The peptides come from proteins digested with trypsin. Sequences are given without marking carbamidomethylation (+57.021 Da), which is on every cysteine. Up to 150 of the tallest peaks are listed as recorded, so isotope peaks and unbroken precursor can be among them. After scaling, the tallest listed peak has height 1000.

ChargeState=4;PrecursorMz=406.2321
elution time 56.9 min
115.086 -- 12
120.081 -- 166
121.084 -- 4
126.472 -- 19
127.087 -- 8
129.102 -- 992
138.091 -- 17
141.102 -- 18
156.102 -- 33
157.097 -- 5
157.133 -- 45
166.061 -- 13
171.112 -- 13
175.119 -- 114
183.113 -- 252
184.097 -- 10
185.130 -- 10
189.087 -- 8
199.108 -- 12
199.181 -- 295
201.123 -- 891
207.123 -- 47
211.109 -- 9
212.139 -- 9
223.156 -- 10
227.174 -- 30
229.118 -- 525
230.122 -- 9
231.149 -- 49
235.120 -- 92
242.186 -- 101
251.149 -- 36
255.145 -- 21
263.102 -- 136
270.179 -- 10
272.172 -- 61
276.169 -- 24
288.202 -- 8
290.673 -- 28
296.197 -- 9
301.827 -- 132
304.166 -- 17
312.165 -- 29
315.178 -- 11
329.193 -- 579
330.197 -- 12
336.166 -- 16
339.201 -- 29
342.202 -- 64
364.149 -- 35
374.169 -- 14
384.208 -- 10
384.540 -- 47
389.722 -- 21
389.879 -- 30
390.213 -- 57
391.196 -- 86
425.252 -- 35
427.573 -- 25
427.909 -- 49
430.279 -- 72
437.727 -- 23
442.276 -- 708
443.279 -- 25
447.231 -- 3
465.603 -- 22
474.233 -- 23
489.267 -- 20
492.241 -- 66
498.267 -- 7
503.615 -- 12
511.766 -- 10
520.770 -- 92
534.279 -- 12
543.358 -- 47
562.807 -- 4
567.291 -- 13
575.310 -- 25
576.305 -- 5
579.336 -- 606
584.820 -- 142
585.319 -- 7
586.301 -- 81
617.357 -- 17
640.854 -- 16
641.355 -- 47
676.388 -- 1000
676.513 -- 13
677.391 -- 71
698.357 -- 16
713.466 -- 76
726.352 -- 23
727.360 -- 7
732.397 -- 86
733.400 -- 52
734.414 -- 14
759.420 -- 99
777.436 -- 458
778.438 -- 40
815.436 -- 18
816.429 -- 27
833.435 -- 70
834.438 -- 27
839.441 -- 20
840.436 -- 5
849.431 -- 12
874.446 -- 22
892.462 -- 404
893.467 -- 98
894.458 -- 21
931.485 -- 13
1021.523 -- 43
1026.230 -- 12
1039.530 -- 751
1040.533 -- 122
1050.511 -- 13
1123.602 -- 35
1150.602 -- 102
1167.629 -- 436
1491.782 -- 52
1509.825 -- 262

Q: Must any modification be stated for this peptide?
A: The answer is no.

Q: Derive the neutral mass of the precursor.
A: By the relation M = (m/z − 1.00728) × 4, M is 1620.899 Da.

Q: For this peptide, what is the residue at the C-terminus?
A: R, arginine.

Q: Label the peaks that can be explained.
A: y1 = 175.12 | y2 = 272.17 | y3 = 329.19 | y4 = 442.28 | y5 = 579.34 | y6 = 676.39 | y7 = 777.44 | y8 = 892.46 | y9 = 1039.53 | y10 = 1167.63 | y10^3 = 389.88 | y11^2 = 640.85 | y11^3 = 427.57 | y13^3 = 503.62 | b2 = 229.12 | b3 = 342.20 | y2-NH3 = 255.15 | y3-NH3 = 312.17 | y4-NH3 = 425.25 | y7-H2O = 759.42 | y8-H2O = 874.45 | y8-H2O^2 = 437.73 | y9-H2O = 1021.52 | y10-NH3 = 1150.60 | y10-H2O^2 = 575.31 | y13-NH3 = 1491.78 | b2-H2O = 211.11 | a2 = 201.12 | int. LG = 171.11 | int. TP = 199.11 | int. LI-CO = 199.18 | int. PH-CO = 207.12 | int. HL-CO = 223.16 | int. LI = 227.17 | int. PH = 235.12 | int. IK = 242.19 | int. HL = 251.15 | int. FD = 263.10 | int. KF = 276.17 | int. TPH = 336.17 | int. FDT = 364.15 | int. KFD = 391.20 | int. KFDT = 492.24 | Imm-F = 120.08 | Imm-F M+1 = 121.08 | b2 M+1 = 230.12 | y3 M+1 = 330.20 | y4 M+1 = 443.28 | y6 M+1 = 677.39 | y7 M+1 = 778.44 | y8 M+1 = 893.47 | y9 M+1 = 1040.53

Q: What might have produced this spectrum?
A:
- LDLIKFDTPHLGPR 99%

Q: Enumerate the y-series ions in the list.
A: y1, y2, y3, y4, y5, y6, y7, y8, y9, y10, y11 and y13.